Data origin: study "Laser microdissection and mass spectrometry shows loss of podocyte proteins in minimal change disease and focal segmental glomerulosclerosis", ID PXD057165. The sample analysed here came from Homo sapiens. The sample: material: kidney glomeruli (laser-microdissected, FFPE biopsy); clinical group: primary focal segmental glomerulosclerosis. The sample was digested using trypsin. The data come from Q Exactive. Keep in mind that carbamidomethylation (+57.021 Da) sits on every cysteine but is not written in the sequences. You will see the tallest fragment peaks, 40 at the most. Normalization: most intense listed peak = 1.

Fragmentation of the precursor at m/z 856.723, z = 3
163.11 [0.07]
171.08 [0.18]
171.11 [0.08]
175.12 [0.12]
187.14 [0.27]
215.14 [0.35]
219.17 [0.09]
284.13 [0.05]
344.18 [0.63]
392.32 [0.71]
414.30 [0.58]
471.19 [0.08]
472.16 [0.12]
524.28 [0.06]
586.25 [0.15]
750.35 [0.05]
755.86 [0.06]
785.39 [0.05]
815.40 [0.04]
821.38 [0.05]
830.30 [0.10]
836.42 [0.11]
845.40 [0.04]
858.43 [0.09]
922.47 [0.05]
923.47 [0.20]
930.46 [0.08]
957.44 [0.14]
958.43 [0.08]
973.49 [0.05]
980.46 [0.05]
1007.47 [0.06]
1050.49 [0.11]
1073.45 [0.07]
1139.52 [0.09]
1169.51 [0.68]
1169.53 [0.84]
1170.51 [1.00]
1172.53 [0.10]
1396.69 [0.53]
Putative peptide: TLEIPGNSDPN[+0.9840]M[+15.9949]IPDGDFNSYVR
Probability correct: 0.25
Alternatives: TLEIPGN[+0.9840]SDPNM[+15.9949]IPDGDFNSYVR (0.15)
The fragments leave the site open.
Observed mass: 2567.147 Da
Matched peaks, assuming the first:
y1	175.12
a2	187.14
b2	215.14
b3	344.18
internal PGNSD	471.19
y4	524.28
y6	785.39
y14^2+	821.38
y8	957.44
b10-NH3	1007.47
b11	1139.52
y10	1169.53